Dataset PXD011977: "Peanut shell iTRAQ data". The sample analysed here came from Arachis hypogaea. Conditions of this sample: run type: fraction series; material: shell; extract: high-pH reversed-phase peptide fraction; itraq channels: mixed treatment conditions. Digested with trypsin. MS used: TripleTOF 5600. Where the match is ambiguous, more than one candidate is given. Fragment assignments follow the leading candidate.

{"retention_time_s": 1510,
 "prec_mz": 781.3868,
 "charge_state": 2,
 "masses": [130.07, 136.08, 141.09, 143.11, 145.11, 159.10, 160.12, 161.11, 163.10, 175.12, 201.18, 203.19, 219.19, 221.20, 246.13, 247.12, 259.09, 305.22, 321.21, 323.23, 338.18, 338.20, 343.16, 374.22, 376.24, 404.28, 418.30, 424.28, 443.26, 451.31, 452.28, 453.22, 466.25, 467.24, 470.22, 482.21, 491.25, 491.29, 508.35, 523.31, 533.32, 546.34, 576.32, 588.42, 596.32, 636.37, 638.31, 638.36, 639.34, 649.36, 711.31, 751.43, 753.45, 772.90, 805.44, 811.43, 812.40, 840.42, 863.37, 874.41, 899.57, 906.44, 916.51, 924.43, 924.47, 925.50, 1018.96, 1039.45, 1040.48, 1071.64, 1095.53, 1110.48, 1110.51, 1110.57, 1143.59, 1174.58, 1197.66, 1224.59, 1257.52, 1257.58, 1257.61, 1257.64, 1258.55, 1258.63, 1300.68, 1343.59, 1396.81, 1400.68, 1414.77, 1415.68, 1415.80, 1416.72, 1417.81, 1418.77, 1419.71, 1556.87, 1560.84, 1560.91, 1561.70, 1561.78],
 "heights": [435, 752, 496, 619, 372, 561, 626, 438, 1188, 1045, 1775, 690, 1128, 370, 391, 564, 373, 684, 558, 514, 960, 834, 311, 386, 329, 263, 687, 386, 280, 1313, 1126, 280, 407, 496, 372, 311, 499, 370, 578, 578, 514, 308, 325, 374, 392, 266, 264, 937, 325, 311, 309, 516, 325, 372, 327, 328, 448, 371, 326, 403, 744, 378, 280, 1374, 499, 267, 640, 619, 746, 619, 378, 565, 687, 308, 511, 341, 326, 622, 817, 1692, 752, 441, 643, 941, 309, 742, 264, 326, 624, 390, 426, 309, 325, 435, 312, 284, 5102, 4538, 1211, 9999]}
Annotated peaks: 136.08 Y immonium; 175.12 y1; 338.18 y2; 424.28 a1; 452.28 b1; 523.31 b2; 751.43 b4; 906.44 y7-18; 924.43 y7; 1039.45 y8; 1110.51 y9; 1224.59 b8
Putative IDs:
- [iTRAQ8plex]-FADLTNEEYR | 0.90
Theoretical neutral mass: 1560.7727 Da | Precursor error: -8.7 ppm | Explained intensity: 12% | Bond coverage: 6 of 9 | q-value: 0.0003